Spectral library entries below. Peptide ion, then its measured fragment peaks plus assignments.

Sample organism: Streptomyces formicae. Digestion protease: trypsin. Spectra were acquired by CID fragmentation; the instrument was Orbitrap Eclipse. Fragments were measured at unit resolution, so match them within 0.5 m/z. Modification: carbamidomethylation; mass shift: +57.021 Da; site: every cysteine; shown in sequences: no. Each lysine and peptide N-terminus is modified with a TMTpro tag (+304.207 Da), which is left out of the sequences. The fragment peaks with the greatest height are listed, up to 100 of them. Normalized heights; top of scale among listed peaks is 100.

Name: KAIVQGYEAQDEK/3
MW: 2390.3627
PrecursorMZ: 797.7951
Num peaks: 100
404.76 13 b2²⁺
447.38 5
451.28 20 y1
460.80 5
461.30 23 b3²⁺
461.93 6
510.13 3
510.85 34 b4²⁺
511.30 10
560.89 3
562.38 5 y2-H2O
574.38 4
574.88 47 b5²⁺
575.46 14
580.36 46 y2
581.31 6 y2 13C
603.36 27 b6²⁺
603.91 7
648.89 4
670.86 10
671.33 9
677.43 6
684.48 5
685.05 59 b7²⁺
695.39 47 y3
696.39 9 y3 13C
731.53 4
735.45 7
735.94 6 y10²⁺
740.87 3
746.29 5
748.83 4
749.41 87 b8²⁺
749.93 44
762.03 7
762.57 11
762.93 10
766.79 4
771.42 12
782.65 3
784.91 53 b9²⁺
785.48 19
786.08 5
786.53 9
789.08 4
805.47 5 y4-H2O
806.33 8 y4-NH3
823.29 12 y4
823.63 16
824.42 6
834.94 5
848.97 33 b10²⁺
849.46 13
849.84 4
894.41 43 y5
895.44 11 y5 13C
906.43 40 b11²⁺
906.73 11
907.08 20
921.57 7 b3
970.94 20 b12²⁺
971.47 15
1020.68 9 b4
1021.72 4 b4 13C
1023.48 24 y6
1024.38 6 y6 13C
1044.06 8
1044.60 4
1080.04 6
1080.59 7
1080.97 4
1081.64 12
1082.04 10
1107.06 4
1107.73 6
1108.52 14
1109.05 13
1109.57 18
1110.01 11
1115.55 10
1116.03 57
1116.58 39
1117.08 29
1117.59 100
1118.09 86
1118.58 63
1119.16 69
1131.63 4
1148.76 6 b5
1186.60 9 y7
1187.43 3 y7 13C
1205.78 4 b6
1243.62 28 y8
1244.58 11 y8 13C
1354.65 5 y9-NH3
1371.71 8 y9
1372.55 6 y9 13C
1470.67 11 y10
1471.71 8 y10 13C
1497.96 4 b8
Posterior probability: 0.99

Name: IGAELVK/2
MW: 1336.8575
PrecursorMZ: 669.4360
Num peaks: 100
230.21 5
297.09 4
305.25 12
321.18 57
321.64 4
335.20 8
343.00 4
354.96 4
388.24 5
390.24 18 a1
391.15 4
405.86 3
418.26 57 b1
429.23 4
430.23 4
431.12 18
451.27 99 y1
452.35 4 y1 13C
475.20 16 b2
503.29 4
522.30 4
538.73 20
541.11 4
545.28 4
546.30 23 b3
548.29 7
549.21 4
550.35 39 y2
551.68 5
572.27 4
579.03 4
584.25 4
591.05 6
592.22 13
593.18 7
595.33 27
595.94 8
596.45 11
597.28 6
604.20 10
605.09 8
605.43 8
609.47 6
616.20 11
616.73 8
621.36 6
624.89 14
632.85 8
634.20 21
642.92 19
648.39 8
651.35 34
651.93 8
652.27 8
652.87 9
660.29 50 p-H2O²⁺
660.83 7
663.45 20 y3
675.37 16 b4
718.32 12
729.09 4
774.51 4 y4-H2O
778.27 5
779.51 4
788.52 32 b5
789.31 10
792.39 10 y4
792.76 5
804.55 3
855.25 6
863.43 13 y5
887.60 49 b6
888.39 19
889.44 3
902.58 4 y6-H2O
905.46 4
920.57 100 y6
923.71 3
949.28 3
1033.66 8
1045.41 3
1106.74 10
1108.73 22
1159.55 3
1160.79 4
1176.72 16
1177.76 64
1178.53 14
1178.88 8
1179.67 23
1180.08 3
1180.66 59
1181.06 4
1181.65 55
1182.35 3
1182.75 46
1183.74 46
1184.67 7
1206.45 5
1209.66 3
Posterior probability: 0.99